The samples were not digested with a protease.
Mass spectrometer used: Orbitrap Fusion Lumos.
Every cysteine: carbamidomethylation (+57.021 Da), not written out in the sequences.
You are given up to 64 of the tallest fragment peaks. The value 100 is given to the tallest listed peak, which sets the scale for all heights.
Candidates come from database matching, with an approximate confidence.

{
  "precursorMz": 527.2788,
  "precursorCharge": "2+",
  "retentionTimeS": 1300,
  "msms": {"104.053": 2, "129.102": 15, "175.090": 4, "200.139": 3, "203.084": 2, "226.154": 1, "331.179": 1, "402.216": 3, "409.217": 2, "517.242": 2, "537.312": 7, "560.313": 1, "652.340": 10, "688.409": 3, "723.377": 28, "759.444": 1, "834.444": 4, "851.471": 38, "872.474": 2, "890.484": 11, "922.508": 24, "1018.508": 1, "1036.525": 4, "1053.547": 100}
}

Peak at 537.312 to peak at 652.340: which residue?
Gap 115.028: aspartate (D), residue mass 115.027.

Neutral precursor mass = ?
Computed: 1052.543 Da. Method: (m/z − 1.00728) × 2.

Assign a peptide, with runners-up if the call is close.
MAKADKARY
ID confidence: firm

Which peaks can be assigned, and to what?
ion	m/z
y3	409.217
y4	537.312
y5	652.340
y6	723.377
y7	851.471
y8	922.508
b2	203.084
b3	331.179
b4	402.216
b5	517.242
b8	872.474
y7-NH3	834.444
a2	175.090
p	1053.547
internal-AK	200.139
imm(M)	104.053